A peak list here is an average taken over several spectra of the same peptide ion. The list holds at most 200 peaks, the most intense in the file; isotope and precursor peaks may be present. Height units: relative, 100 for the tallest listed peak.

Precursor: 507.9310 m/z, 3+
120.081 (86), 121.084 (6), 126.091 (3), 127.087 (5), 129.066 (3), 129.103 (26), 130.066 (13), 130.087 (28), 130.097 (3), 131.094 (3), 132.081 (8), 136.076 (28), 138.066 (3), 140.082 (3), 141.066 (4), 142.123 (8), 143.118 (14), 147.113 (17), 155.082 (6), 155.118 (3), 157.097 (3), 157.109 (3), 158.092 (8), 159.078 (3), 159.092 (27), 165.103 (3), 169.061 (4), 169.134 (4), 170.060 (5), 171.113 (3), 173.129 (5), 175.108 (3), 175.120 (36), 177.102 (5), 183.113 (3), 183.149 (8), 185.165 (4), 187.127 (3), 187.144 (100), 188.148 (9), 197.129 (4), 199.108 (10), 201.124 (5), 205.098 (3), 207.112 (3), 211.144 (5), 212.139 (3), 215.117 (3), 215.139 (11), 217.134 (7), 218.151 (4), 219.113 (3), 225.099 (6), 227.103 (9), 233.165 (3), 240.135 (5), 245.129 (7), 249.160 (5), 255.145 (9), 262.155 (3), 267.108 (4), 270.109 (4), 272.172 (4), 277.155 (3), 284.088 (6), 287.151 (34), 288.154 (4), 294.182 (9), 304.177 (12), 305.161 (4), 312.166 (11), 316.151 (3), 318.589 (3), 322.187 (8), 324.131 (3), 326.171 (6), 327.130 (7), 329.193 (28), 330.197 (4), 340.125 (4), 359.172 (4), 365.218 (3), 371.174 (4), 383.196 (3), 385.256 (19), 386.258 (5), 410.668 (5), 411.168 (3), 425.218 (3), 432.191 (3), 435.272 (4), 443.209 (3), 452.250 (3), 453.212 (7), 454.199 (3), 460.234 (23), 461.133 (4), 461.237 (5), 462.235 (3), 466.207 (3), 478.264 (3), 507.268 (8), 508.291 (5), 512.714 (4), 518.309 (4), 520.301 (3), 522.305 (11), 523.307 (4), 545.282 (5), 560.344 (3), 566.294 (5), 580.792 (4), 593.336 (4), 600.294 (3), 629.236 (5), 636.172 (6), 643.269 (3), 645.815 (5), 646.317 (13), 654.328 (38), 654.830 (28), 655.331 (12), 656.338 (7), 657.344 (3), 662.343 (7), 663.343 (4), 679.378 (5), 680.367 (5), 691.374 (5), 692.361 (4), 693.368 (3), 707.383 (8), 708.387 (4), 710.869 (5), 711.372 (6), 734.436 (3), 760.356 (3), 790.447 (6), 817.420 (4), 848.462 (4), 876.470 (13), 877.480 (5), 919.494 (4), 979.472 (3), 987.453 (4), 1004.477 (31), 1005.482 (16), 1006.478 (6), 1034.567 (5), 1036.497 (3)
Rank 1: TLFRPFNWMGPR
ID confidence: secure, 99%
Mods: none
Chemical formula: C72H104N20O15S
Share of listed intensity explained: 50%
From protein: Bifunctional polymyxin resistance protein ArnA (arnA, P77398)
Location: 486-497
Species: Escherichia coli
Peak annotations: 120.08 F immonium, 121.08 F immonium isotope, 127.09 internal GP-CO, 155.08 internal GP, 157.11 y1-H2O, 158.09 y1-NH3, 159.09 W immonium, 165.10 y3++, 175.12 y1, 187.14 a2, 188.15 a2 isotope, 197.13 b2-H2O, 215.14 b2, 217.13 internal PF-CO, 245.13 internal PF, 255.15 y2-NH3, 272.17 y2, 304.18 internal FR, 312.17 y3-NH3, 329.19 y3, 330.20 y3 isotope, 359.17 internal PFN, 443.21 y4-NH3, 460.23 y4, 461.24 y4 isotope, 462.24 y4 2nd isotope, 518.31 b4, 580.79 y9++, 645.82 y10-NH3++, 646.32 y5, 654.33 y10++, 654.83 y10++ isotope, 655.33 y10++ 2nd isotope, 710.87 y11++, 711.37 y11++ isotope, 760.36 y6, 876.47 b7, 877.48 b7 isotope, 987.45 y8-NH3, 1004.48 y8, 1005.48 y8 isotope, 1006.48 y8 2nd isotope

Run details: Sample organism: Escherichia coli. Fragmentation technique: HCD.